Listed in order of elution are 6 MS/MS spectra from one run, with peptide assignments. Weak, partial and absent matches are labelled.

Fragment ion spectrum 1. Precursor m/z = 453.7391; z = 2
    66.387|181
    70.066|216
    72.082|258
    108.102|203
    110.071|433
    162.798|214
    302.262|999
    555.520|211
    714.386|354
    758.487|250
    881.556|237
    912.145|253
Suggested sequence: RAAVAASSSS
Estimated confidence: 0.55
Measured neutral mass: 905.464 Da
Peak annotations:
- 72.082: V immonium
- 714.386: b8

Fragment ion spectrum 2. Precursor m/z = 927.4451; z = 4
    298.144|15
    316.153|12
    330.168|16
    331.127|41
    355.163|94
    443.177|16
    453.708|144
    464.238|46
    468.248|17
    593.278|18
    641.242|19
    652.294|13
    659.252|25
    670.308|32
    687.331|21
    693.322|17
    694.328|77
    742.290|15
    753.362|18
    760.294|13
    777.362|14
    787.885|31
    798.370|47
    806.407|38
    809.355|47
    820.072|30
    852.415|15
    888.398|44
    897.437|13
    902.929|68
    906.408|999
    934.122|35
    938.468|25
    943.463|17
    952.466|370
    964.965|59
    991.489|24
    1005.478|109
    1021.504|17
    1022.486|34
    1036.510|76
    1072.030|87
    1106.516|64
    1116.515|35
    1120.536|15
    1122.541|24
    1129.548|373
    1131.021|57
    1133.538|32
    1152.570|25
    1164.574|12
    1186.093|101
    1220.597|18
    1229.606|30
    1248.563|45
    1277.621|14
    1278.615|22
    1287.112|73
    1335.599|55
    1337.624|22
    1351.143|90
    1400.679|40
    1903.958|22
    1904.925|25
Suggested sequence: no peptide assigned
Measured neutral mass: 3705.751 Da

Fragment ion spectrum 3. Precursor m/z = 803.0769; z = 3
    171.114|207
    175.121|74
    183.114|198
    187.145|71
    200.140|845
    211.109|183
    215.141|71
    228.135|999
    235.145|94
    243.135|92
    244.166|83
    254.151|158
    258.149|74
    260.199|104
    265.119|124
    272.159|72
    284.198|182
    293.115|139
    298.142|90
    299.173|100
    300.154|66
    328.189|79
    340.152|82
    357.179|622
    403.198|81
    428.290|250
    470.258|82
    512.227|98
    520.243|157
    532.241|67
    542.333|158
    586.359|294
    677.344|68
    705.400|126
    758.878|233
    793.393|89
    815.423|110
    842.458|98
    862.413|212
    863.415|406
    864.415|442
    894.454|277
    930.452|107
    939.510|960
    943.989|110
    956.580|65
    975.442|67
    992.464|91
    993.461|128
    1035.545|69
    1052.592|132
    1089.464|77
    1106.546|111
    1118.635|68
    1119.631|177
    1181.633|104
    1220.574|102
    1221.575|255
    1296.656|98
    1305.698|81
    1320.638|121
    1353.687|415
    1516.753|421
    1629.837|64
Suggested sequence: none found
Measured neutral mass: 2406.209 Da

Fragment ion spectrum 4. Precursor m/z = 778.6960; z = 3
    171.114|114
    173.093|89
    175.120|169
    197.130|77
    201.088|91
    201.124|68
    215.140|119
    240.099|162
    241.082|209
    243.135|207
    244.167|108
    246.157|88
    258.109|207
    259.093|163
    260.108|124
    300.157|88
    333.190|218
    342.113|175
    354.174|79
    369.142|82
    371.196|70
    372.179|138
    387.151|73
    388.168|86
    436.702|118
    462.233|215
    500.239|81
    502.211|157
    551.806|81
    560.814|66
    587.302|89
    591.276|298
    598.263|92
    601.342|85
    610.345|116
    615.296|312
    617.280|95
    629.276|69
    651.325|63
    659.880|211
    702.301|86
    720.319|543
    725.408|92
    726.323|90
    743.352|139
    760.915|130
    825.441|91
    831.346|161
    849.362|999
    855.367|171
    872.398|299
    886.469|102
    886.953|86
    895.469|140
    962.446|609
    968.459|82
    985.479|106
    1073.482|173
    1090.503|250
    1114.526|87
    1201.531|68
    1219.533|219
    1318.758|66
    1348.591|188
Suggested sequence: none found
Measured neutral mass: 2333.066 Da

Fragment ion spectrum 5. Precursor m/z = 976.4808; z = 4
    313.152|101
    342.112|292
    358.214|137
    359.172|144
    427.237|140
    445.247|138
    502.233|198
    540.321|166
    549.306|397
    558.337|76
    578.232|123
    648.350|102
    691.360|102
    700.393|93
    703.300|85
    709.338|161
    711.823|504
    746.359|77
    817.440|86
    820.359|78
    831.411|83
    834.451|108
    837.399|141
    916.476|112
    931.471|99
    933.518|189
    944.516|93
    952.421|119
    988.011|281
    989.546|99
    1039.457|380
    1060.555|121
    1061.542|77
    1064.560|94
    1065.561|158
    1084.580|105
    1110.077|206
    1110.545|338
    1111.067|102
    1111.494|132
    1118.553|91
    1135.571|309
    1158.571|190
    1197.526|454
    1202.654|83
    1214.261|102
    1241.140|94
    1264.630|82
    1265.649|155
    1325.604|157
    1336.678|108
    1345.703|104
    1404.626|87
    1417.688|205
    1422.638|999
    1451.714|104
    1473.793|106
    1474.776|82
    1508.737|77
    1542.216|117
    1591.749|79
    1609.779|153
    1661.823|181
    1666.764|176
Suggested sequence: no peptide assigned
Measured neutral mass: 3901.894 Da

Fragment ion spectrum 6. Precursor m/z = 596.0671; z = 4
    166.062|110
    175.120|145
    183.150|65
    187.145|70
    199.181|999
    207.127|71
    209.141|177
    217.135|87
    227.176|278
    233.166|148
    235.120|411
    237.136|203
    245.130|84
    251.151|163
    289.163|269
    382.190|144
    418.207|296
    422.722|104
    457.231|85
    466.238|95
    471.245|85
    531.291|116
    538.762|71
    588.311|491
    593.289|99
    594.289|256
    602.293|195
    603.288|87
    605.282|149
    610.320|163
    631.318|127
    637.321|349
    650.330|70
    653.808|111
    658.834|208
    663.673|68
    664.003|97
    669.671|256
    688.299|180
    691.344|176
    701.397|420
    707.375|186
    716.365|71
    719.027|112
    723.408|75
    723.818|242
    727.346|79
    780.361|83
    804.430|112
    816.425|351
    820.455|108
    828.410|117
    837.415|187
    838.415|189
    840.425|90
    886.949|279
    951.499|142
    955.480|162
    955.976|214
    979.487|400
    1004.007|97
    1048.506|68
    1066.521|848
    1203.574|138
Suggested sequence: no reliable match
Measured neutral mass: 2380.239 Da

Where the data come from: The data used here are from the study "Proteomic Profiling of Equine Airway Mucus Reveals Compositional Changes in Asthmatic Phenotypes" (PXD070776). Taxon: Equus caballus. Conditions of this sample: material: airway mucus from bronchoalveolar lavage fluid; extract: Alcian Blue precipitated mucus pellet, FASP tryptic digest. Peptides were produced with trypsin as the protease. For these measurements the instrument was Q Exactive HF and fragmentation was done by HCD.